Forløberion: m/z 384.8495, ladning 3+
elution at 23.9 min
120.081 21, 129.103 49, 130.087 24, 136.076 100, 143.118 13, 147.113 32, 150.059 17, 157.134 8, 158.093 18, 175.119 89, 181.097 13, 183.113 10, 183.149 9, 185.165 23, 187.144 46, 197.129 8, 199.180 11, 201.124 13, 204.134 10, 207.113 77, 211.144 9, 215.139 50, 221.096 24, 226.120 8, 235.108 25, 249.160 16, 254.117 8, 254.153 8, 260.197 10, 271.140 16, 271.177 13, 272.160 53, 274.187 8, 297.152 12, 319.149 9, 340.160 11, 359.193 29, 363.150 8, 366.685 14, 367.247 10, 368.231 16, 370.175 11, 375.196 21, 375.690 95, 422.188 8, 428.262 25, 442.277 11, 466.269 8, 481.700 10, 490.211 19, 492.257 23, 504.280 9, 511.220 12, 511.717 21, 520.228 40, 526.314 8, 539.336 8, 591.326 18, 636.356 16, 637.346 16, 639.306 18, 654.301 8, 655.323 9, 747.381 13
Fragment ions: no assignments
Proposed sequence: no confident match

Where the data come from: Material from Moorella thermoacetica ATCC 39073 was analysed. Experimental condition: strain: ATCC 39073. Enzymatic digestion was performed using trypsin. Measured on Orbitrap Fusion Lumos (HCD).